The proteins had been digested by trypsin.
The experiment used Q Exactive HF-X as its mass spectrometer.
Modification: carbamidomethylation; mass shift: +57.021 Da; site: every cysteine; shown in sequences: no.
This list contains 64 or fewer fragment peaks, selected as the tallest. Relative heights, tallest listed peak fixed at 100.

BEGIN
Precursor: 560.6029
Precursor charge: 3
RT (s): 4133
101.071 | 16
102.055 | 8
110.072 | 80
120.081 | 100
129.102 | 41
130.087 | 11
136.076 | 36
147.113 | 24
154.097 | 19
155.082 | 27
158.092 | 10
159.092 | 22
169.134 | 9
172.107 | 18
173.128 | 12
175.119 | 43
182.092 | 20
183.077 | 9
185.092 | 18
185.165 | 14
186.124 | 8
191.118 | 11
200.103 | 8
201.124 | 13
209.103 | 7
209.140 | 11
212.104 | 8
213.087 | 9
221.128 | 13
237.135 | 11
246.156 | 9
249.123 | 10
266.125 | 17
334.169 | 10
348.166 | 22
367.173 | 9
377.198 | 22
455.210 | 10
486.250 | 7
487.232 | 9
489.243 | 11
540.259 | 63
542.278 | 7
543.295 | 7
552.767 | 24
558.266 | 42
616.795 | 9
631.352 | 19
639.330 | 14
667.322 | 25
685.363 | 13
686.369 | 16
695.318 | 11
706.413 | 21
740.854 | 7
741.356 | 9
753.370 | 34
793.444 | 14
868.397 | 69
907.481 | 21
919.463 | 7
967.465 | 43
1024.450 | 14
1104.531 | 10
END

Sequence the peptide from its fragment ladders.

The precursor appears at m/z 560.6029 with charge 3+; its neutral mass is 1678.787 Da.

The y ions, taken from the C-terminus, build up from water plus a proton (19.018):
y1 175.119: +156.101 = R
y2 246.156: +71.037 = A
y3 377.198: +131.042 = M
y4 540.259: +163.061 = Y
y5 639.330: +99.071 = V
y6 753.370: +114.040 = N
y7 868.397: +115.027 = D
y8 967.465: +99.068 = V
y9 1104.531: +137.066 = H
What is left from the last y ion to MH+: 575.26 = an unread stretch

Partial sequence: (575.26 Da)HVDNVYMAR.

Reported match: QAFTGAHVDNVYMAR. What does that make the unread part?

- QAFTGA: calculated 575.270, observed 575.26
Calculated mass 1678.789 Da; observed 1678.787 Da.

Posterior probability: 99%
Interpreted peaks: 101.071 -> a1, 110.072 -> imm(H), 120.081 -> imm(F), 136.076 -> imm(Y), 158.092 -> y1-NH3, 172.107 -> a2, 175.119 -> y1, 182.092 -> b2-H2O, 183.077 -> b2-NH3, 200.103 -> b2, 209.103 -> internal AH, 209.140 -> internal HV-CO, 221.128 -> internal FT-CO, 237.135 -> internal HV, 246.156 -> y2, 249.123 -> internal FT, 266.125 -> internal GAH, 348.166 -> b7-H2O 2+, 367.173 -> internal TGAH, 377.198 -> y3, 455.210 -> b9-H2O 2+, 487.232 -> b5-H2O, 540.259 -> y4, 552.767 -> y9 2+, 558.266 -> b6-H2O, 616.795 -> y11 2+, 639.330 -> y5, 667.322 -> y12 2+, 695.318 -> b7-H2O, 740.854 -> y13 2+, 741.356 -> y13 2+ 13C, 753.370 -> y6, 868.397 -> y7, 967.465 -> y8, 1024.450 -> b10-NH3, 1104.531 -> y9